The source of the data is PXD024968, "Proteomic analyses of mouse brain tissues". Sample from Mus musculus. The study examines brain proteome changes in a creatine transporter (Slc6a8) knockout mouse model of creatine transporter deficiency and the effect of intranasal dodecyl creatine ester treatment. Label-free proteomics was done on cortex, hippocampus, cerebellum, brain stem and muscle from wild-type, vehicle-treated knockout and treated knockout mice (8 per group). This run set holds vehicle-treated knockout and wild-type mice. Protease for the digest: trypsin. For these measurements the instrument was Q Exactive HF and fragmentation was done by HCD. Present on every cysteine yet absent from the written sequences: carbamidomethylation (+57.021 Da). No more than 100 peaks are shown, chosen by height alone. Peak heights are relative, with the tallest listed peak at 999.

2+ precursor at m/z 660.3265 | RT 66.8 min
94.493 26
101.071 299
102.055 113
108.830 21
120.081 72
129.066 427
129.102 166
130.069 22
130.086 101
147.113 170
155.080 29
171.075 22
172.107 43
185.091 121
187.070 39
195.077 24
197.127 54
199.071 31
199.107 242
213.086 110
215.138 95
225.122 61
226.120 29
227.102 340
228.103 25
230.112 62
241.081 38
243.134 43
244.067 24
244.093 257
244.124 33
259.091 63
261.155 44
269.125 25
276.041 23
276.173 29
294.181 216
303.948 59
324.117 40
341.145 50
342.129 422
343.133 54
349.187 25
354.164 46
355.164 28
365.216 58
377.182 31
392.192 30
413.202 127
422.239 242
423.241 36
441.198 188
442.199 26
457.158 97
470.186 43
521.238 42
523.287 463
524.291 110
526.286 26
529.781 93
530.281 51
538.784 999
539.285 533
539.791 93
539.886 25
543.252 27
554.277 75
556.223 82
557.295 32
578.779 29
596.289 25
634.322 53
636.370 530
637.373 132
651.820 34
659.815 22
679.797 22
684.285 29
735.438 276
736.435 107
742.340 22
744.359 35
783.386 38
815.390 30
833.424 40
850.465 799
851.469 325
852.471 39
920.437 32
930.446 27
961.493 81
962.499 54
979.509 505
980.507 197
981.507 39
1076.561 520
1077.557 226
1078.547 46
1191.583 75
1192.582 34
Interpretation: GADPEDVITGAFK
Conf.: 0.99
Modifications: none | Error: -1.6 ppm | Intensity explained: 87% | Cleavages seen: 11 of 12
Fragment matches: a2 101.071 | immonium E 102.055 | immonium F 120.081 | b2 129.066 | y1-H2O 129.102 | b2+i 130.069 | y1-NH3 130.086 | y1 147.113 | internal DP-CO 185.091 | internal AD 187.070 | internal IT-H2O 197.127 | internal PE-CO 199.107 | internal DP 213.086 | internal IT 215.138 | internal PE 227.102 | internal PE+i 228.103 | internal TGA 230.112 | b3 244.093 | y2 294.181 | internal DPE-H2O 324.117 | b4 341.145 | internal DPE 342.129 | internal DPE+i 343.133 | y3 365.216 | internal TGAF 377.182 | y4 422.239 | y4+i 423.241 | internal PEDV 441.198 | internal PEDV+i 442.199 | internal DPED 457.158 | b5 470.186 | y5 523.287 | y5+i 524.291 | y10-H2O^2 529.781 | y10-H2O^2+i 530.281 | y10^2 538.784 | y10^2+i 539.285 | y10^2+2i 539.791 | internal PEDVI 554.277 | y6 636.370 | y6+i 637.373 | b7 684.285 | y7 735.438 | y7+i 736.435 | y8 850.465 | y8+i 851.469 | y8+2i 852.471 | y9-H2O 961.493 | y9-H2O+i 962.499 | y9 979.509 | y9+i 980.507 | y9+2i 981.507 | y10 1076.561 | y10+i 1077.557 | y11 1191.583 | y11+i 1192.582